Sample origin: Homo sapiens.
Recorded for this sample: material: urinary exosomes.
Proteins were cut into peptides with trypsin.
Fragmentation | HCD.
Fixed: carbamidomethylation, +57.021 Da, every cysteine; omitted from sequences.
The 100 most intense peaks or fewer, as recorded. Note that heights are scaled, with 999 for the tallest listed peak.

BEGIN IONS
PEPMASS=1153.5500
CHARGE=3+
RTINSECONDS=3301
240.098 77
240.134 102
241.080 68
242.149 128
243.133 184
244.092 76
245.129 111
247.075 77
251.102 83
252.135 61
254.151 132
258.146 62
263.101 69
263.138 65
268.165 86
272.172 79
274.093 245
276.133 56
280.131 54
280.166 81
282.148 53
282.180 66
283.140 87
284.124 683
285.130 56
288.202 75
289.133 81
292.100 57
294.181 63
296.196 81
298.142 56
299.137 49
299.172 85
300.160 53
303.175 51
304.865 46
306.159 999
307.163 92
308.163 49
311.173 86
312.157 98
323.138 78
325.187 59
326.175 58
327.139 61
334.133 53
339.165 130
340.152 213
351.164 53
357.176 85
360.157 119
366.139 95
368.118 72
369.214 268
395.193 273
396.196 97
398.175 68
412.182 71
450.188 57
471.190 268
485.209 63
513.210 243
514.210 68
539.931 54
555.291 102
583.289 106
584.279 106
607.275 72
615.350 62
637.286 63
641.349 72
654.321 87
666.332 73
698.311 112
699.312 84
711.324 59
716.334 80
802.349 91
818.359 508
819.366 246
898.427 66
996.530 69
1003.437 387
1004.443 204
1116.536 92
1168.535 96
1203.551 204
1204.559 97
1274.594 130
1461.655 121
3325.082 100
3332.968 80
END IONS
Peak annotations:
- 306.159: y2
- 818.359: y6
- 1003.437: y8
- 1116.536: y9
- 1203.551: y10
- 1274.594: y11
- 242.149: b2
- 357.176: b3
- 716.334: b6
- 289.133: y2-NH3
- 339.165: b3-H2O
- 340.152: b3-NH3
- 471.190: b4-NH3
- 583.289: b5-H2O
- 584.279: b5-NH3
- 698.311: b6-H2O
- 898.427: b8-H2O
- 240.134: internal ASV-H2O
- 258.146: internal ASV
- 283.140: internal GQP
- 284.124: internal PEG
- 299.172: internal LGQ
- 360.157: internal LDM
- 513.210: internal PNWD
- 654.321: internal PEGLWA
- 285.130: internal PEG M+1
- 307.163: y2 M+1
- 514.210: internal PNWD M+1
- 699.312: b6-H2O M+1
- 819.366: y6 M+1
- 1004.443: y8 M+1
- 1204.559: y10 M+1
Candidates:
  QLDMLDLSNN[Deamidated]SLASVPEGLWASLGQPNWDMR - 45%
  QLDMLDLSN[Deamidated]NSLASVPEGLWASLGQPNWDMR - 35%
  QLDMLDLSNNSLASVPEGLWASLGQPNWDMR as its M+1 isotope - 5%
Species: Homo sapiens